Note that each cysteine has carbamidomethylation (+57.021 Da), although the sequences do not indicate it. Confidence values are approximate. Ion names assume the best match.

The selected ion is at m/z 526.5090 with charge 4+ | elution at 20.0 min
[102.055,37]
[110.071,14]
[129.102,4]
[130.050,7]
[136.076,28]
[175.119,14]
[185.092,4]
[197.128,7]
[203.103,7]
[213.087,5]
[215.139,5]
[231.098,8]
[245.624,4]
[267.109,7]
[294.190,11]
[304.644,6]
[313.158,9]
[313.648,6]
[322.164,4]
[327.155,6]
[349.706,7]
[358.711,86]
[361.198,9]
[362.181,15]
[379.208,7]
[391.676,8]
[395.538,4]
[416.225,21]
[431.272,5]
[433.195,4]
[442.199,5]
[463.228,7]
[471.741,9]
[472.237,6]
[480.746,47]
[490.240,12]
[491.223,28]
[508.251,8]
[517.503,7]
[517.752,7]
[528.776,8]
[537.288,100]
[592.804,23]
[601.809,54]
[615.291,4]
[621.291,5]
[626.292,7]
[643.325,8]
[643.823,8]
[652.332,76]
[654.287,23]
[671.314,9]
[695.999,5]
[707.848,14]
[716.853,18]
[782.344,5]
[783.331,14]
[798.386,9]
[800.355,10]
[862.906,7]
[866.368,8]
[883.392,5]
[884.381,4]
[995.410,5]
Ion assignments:
y1+ +R 175.119
y3+ +KQ 431.272
y4++ +R 294.190
y5++ +E 358.711
y6++ +D 416.225
y7++ +E 480.746
y8++ +L 537.288
y9++ +E 601.809
y10++ +T 652.332
y11++ +E 716.853
y12++ +Y 798.386
y13++ +E 862.906
y14+++ +H 621.291
b3+ +QLH 379.208
b4+ +E 508.251
b5+ +Y 671.314
b6+ +E 800.355
y5-H2O++ 349.706
y7-H2O++ 471.741
y7-NH3++ 472.237
y8-NH3++ 528.776
y9-H2O++ 592.804
y10-H2O++ 643.325
y10-NH3++ 643.823
y11-H2O++ 707.848
b3-H2O+ 361.198
b3-NH3+ 362.181
b4-H2O+ 490.240
b4-NH3+ 491.223
b4-H2O++ 245.624
b5-NH3+ 654.287
b5-H2O++ 327.155
b6-H2O+ 782.344
b6-NH3+ 783.331
b6-H2O++ 391.676
b7-H2O+ 883.392
b7-NH3+ 884.381
b7-H2O++ 442.199
internal-ET-CO 203.103
internal-ET-H2O 213.087
internal-ET 231.098
internal-HE 267.109
E immonium 102.055
H immonium 110.071
Y immonium 136.076
Best candidate: QLHEYETELEDERKQR - 99%
Mass error: +1.9 ppm
Matched intensity: 88%
Cleavages seen: 13 of 15
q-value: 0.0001
From protein: Myosin-11 (MYH11, P35749)
Taxon: Homo sapiens
Observed mass: 2102.007 Da
Order not fixed by the main ion series: Q1-L2, K14-Q15

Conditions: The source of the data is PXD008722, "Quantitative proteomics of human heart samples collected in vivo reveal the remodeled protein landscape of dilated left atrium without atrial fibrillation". The sample derives from Homo sapiens. Sample conditions: material: right atrium biopsy; clinical group: mitral valve regurgitation; fraction: 8. The peptides result from digestion with trypsin. Data were collected with HCD fragmentation on Q Exactive.